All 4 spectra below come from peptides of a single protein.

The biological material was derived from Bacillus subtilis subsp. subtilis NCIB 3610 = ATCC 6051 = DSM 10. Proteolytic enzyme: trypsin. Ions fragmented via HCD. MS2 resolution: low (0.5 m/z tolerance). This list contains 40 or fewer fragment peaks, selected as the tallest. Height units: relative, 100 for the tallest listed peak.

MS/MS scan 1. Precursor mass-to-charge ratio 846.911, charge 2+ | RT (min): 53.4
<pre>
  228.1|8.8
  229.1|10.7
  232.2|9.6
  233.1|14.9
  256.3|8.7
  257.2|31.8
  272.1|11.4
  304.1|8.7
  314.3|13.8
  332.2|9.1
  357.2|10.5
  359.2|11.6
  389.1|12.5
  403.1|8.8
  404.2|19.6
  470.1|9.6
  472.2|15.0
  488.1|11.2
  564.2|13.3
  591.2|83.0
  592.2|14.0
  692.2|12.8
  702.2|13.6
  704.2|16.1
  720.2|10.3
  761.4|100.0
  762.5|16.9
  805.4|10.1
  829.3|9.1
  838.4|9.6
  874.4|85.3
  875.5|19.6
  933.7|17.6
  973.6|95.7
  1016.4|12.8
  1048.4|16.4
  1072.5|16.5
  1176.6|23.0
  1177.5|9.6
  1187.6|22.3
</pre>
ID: MTGSEDVVLGLPMMGR, 0.99
What each peak is:
  232.2 y2
  591.2 y5
  704.2 y6
  761.4 y7
  874.4 y8
  973.6 y9
  1072.5 y10
  1187.6 y11
  233.1 b2
  720.2 b7
  272.1 b3-H2O
  359.2 b4-H2O
  488.1 b5-H2O
  702.2 b7-H2O
  692.2 a7
  592.2 y5 13C
  762.5 y7 13C
  875.5 y8 13C

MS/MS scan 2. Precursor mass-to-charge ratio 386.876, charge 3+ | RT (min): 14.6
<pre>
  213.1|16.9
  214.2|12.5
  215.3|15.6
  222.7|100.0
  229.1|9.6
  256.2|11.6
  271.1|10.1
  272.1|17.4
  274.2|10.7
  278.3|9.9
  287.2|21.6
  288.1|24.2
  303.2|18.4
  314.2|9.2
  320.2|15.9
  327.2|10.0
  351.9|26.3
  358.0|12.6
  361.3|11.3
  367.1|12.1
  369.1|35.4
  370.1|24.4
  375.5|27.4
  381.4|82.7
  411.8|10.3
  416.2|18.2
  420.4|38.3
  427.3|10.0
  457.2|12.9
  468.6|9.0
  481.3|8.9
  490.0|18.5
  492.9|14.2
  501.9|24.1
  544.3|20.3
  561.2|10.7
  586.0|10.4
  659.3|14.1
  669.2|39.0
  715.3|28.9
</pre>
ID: YRHEELRR, 0.99
What each peak is:
  222.7 y3^2
  287.2 y4^2
  351.9 y5^2
  420.4 y6^2
  320.2 b2
  457.2 b3
  715.3 b5
  492.9 b7^2

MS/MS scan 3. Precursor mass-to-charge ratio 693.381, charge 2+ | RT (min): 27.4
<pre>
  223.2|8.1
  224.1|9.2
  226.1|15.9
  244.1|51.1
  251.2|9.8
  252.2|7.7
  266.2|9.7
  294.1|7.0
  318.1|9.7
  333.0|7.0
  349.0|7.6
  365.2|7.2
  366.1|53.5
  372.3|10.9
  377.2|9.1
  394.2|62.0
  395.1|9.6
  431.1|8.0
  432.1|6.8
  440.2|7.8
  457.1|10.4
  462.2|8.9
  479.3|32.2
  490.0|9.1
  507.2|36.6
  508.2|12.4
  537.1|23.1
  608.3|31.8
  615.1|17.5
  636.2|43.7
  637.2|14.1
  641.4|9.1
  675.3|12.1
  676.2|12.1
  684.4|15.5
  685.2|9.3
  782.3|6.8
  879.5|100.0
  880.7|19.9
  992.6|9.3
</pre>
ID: AANHIPPVENVPK, 0.99
What each peak is:
  244.1 y2
  457.1 y4
  879.5 y8
  992.6 y9
  394.2 b4
  507.2 b5
  226.1 y2-H2O
  377.2 b4-NH3
  366.1 a4
  479.3 a5
  395.1 b4 13C
  508.2 b5 13C
  880.7 y8 13C

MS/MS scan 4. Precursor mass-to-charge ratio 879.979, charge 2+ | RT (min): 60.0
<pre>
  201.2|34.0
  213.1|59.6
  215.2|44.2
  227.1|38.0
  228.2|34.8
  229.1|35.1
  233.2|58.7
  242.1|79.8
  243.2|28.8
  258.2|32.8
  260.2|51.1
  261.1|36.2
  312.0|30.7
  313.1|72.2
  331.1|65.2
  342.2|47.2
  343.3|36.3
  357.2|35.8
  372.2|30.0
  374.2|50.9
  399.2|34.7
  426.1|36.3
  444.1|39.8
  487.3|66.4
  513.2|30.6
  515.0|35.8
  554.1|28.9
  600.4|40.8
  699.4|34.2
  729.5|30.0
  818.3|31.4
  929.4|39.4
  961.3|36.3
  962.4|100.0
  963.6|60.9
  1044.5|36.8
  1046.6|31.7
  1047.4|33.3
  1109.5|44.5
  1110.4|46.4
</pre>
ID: DGSALASLDETVILNLK, 0.95
What each peak is:
  260.2 y2
  374.2 y3
  487.3 y4
  600.4 y5
  699.4 y6
  929.4 y8
  1044.5 y9
  331.1 b4
  444.1 b5
  313.1 b4-H2O
  426.1 b5-H2O
  242.1 y2-H2O or b3-H2O

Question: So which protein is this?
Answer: Dimodular nonribosomal peptide synthase (dhbF, P45745).